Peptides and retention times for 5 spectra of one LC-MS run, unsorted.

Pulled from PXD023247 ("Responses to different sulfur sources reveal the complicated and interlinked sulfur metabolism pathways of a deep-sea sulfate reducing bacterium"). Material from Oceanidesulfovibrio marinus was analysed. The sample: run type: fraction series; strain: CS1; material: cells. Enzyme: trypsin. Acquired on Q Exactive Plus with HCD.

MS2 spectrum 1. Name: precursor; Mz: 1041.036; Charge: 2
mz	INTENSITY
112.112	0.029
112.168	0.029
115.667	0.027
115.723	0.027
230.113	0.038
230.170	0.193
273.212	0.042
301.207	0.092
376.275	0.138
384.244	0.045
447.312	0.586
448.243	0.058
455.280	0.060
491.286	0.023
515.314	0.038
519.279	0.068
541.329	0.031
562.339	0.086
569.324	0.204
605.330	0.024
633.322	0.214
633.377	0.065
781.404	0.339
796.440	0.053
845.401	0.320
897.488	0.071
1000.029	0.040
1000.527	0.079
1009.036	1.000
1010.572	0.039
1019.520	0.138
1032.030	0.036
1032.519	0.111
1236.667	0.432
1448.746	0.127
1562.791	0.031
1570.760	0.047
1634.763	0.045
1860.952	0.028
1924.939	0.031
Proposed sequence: [TMT6plex]-AM[Oxidation]ANPDPEITYADAK[TMT6plex] (confidence 99%)
Peaks accounted for: 230.170 tag ion, 273.212 a1, 301.207 b1, 376.275 y1, 384.244 b2-CH4SO, 447.312 y2, 448.243 b2, 455.280 b3-CH4SO, 491.286 a3, 519.279 b3, 562.339 y3, 569.324 b4-CH4SO, 605.330 a4, 633.322 b4, 633.377 y4, 781.404 b6-CH4SO, 796.440 y5, 845.401 b6, 897.488 y6, 1009.036 precursor-CH4SO++, 1010.572 y7, 1032.030 precursor-H2O++, 1032.519 precursor-NH3++, 1236.667 y9, 1448.746 y11, 1562.791 y12, 1570.760 b13-CH4SO, 1634.763 b13
tR = 29.3 min

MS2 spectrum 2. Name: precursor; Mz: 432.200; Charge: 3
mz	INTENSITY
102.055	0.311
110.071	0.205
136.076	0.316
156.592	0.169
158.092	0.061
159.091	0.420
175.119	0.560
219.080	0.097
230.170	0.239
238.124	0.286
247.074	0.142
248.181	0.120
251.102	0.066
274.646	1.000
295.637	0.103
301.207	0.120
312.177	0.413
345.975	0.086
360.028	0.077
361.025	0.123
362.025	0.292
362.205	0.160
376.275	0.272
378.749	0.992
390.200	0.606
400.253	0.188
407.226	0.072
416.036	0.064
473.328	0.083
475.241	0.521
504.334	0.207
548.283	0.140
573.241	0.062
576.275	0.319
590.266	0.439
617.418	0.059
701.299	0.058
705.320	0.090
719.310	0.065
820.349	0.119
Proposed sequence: [TMT6plex]-C[Carbamidomethyl]WEN[Deamidated]YHR (confidence 99%)
Peaks accounted for: 102.055 immonium E, 110.071 immonium H, 136.076 immonium Y, 156.592 y2++, 158.092 y1-NH3, 159.091 immonium W, 175.119 y1, 230.170 tag ion, 238.124 y3++, 295.637 y4++, 312.177 y2, 362.205 a1, 390.200 b1, 475.241 y3, 548.283 a2, 573.241 y4-NH3, 576.275 b2, 590.266 y4, 701.299 y5-H2O, 705.320 b3, 719.310 y5, 820.349 b4
tR = 16.0 min

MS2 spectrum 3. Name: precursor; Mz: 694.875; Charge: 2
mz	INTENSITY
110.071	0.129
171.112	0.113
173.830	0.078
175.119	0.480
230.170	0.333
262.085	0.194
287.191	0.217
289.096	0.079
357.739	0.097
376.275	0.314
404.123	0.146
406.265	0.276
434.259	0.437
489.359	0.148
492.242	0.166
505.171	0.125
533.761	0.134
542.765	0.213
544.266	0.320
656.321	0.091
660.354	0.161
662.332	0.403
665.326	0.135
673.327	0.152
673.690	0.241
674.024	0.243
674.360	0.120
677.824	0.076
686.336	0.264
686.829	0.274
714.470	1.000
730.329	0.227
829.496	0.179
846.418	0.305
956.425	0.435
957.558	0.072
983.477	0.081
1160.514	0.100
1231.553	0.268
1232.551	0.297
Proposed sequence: VATC[Carbamidomethyl]QDPQLK[TMT6plex] (confidence 99%)
Peaks accounted for: 171.112 b2, 230.170 tag ion, 376.275 y1, 404.123 C[Carbamidomethyl]QD internal, 489.359 y2, 505.171 TC[Carbamidomethyl]QD internal, 714.470 y4, 829.496 y5, 957.558 y6
tR = 15.9 min

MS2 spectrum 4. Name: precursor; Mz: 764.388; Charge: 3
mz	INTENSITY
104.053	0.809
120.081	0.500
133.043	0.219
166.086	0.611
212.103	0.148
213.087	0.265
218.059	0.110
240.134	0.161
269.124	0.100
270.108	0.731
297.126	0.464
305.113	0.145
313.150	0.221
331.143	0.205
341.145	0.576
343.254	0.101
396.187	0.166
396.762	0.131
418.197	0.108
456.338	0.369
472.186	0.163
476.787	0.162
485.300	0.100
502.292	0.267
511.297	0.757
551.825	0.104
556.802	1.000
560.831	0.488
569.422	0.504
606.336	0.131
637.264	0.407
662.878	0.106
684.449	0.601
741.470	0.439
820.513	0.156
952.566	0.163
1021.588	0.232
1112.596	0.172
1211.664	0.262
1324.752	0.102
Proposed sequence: [TMT6plex]-LIIDGPNC[Carbamidomethyl]VIGC[Carbamidomethyl]LPDGAMF (confidence 99%)
Peaks accounted for: 104.053 immonium M, 120.081 immonium F, 133.043 immonium C(cam), 166.086 y1, 212.103 PN internal, 213.087 PD internal, 218.059 GC[Carbamidomethyl] internal, 269.124 GPN internal, 270.108 DGP internal, 297.126 y2, 331.143 IGC[Carbamidomethyl] internal, 341.145 PDGA internal, 343.254 b1, 456.338 b2, 472.186 PDGAM internal, 569.422 b3, 637.264 y6, 684.449 b4, 741.470 b5, 820.513 b6-H2O, 952.566 b7, 1112.596 b8, 1211.664 b9, 1324.752 b10
tR = 57.4 min

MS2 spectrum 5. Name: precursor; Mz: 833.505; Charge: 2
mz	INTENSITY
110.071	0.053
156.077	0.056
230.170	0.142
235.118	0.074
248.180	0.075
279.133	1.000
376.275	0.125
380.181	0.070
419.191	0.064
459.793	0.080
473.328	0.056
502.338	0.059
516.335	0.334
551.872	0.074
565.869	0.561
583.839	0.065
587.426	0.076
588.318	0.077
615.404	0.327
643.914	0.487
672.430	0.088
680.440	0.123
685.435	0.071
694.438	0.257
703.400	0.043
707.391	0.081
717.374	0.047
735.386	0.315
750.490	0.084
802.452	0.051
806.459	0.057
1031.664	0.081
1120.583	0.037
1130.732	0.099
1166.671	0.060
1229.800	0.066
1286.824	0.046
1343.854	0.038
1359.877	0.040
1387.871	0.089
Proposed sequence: [TMT6plex]-K[TMT6plex]YPALVVGTPY (confidence 99%)
Peaks accounted for: 230.170 tag ion, 279.133 y2, 380.181 y3, 419.191 y4-H2O, 516.335 b5++, 565.869 b6++, 587.426 b1, 615.404 b7++, 643.914 b8++, 685.435 b9-H2O++, 694.438 b9++, 750.490 b2, 1031.664 b5, 1130.732 b6, 1229.800 b7, 1286.824 b8, 1359.877 a9, 1387.871 b9
tR = 44.4 min